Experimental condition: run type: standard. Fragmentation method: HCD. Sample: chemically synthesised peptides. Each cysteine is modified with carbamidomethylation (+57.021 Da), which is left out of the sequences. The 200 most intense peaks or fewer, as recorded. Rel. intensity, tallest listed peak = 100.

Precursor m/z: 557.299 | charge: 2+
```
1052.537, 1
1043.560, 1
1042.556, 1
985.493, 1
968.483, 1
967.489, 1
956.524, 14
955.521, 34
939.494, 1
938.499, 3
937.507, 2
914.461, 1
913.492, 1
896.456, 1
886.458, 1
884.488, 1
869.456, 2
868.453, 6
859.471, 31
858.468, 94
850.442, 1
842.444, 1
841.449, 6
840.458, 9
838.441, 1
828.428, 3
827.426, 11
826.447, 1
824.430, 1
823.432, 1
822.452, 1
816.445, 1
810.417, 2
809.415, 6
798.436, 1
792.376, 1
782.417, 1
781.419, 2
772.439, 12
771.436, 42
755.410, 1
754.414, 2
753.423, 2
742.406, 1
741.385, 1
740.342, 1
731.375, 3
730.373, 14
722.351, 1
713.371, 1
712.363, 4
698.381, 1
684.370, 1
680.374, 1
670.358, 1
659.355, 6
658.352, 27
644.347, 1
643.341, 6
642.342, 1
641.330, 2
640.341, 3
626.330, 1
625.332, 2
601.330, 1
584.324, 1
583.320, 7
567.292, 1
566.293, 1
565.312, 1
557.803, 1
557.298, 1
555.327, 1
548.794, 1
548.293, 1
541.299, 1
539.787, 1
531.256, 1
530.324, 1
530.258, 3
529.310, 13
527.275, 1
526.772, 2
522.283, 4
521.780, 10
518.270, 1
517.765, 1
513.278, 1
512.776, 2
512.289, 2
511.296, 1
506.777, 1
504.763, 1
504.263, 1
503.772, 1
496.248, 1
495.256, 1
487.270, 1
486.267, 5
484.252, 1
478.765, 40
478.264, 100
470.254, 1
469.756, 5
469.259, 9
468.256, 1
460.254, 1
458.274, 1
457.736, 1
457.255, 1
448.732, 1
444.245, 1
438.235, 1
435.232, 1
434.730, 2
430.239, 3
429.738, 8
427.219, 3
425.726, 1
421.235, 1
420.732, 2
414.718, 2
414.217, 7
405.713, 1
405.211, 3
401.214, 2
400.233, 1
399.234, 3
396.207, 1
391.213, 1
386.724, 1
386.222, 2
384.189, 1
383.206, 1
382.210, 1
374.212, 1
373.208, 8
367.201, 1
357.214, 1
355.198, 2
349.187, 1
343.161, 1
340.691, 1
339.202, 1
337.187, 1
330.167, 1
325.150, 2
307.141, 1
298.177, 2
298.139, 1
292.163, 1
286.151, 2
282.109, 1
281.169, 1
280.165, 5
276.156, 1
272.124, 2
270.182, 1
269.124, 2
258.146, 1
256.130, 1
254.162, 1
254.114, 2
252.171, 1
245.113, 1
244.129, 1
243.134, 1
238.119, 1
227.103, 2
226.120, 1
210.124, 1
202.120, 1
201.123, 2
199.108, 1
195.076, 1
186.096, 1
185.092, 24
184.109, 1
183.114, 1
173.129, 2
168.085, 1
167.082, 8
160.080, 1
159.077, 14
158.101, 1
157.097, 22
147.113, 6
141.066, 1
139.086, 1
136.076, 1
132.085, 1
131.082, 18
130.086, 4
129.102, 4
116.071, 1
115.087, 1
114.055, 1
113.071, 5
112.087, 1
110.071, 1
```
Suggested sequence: ASPSLERPEK (confidence 99%)
Modified residues: none | Molecular formula: C47H80N14O17 | Matched intensity: 82% | Cleavages seen: 9 of 9 | Order not shown by the fragments: none
Explained peaks: 147.113 -> y1 +K, 276.156 -> y2 +E, 373.208 -> y3 +P, 529.310 -> y4 +R, 658.352 -> y5 +E, 771.436 -> y6 +L, 386.222 -> y6^2, 858.468 -> y7 +S, 429.738 -> y7^2, 955.521 -> y8 +P, 478.264 -> y8^2, 1042.556 -> y9 +S, 521.780 -> y9^2, 159.077 -> b2 +AS, 256.130 -> b3 +P, 343.161 -> b4 +S, 741.385 -> b7 +LER, 838.441 -> b8 +P, 967.489 -> b9 +E, 129.102 -> y1-H2O, 130.086 -> y1-NH3, 258.146 -> y2-H2O, 355.198 -> y3-H2O, 511.296 -> y4-H2O, 640.341 -> y5-H2O, 641.330 -> y5-NH3, 753.423 -> y6-H2O, 754.414 -> y6-NH3, 840.458 -> y7-H2O, 841.449 -> y7-NH3, 420.732 -> y7-H2O^2, 937.507 -> y8-H2O, 938.499 -> y8-NH3, 469.259 -> y8-H2O^2, 512.776 -> y9-H2O^2, 141.066 -> b2-H2O, 238.119 -> b3-H2O, 325.150 -> b4-H2O, 438.235 -> b5-H2O, 131.082 -> a2, 939.494 -> a9, 548.293 -> prec-H2O^2, 557.298 -> prec^2, 157.097 -> internal-SP-CO, 167.082 -> internal-SP-H2O, 173.129 -> internal-SL-CO, 183.114 -> internal-SL-H2O, 185.092 -> internal-SP, 199.108 -> internal-PE-CO, 201.123 -> internal-SL, 227.103 -> internal-PE, 243.134 -> internal-LE, 254.114 -> internal-SPS-H2O, 254.162 -> internal-RP, 272.124 -> internal-SPS, 280.165 -> internal-PSL-H2O, 286.151 -> internal-ER, 298.177 -> internal-PSL, 330.167 -> internal-SLE, 383.206 -> internal-ERP, 399.234 -> internal-LER, 427.219 -> internal-PSLE, 486.267 -> internal-SLER, 583.320 -> internal-PSLER, 680.374 -> internal-PSLERP, 112.087 -> imm R-NH3, 132.085 -> a2 M+1, 158.101 -> internal-SP-CO M+1, 160.080 -> b2 M+1, 168.085 -> internal-SP-H2O M+1, 186.096 -> internal-SP M+1, 281.169 -> internal-PSL-H2O M+1, 374.212 -> y3 M+1, 386.724 -> y6^2 M+1, 421.235 -> y7-H2O^2 M+1, 430.239 -> y7^2 M+1, 478.765 -> y8^2 M+1, 487.270 -> internal-SLER M+1, 513.278 -> y9-H2O^2 M+1, 522.283 -> y9^2 M+1, 548.794 -> prec-H2O^2 M+1, 557.803 -> prec^2 M+1, 584.324 -> internal-PSLER M+1, 659.355 -> y5 M+1, 772.439 -> y6 M+1, 859.471 -> y7 M+1, 956.524 -> y8 M+1, 1043.560 -> y9 M+1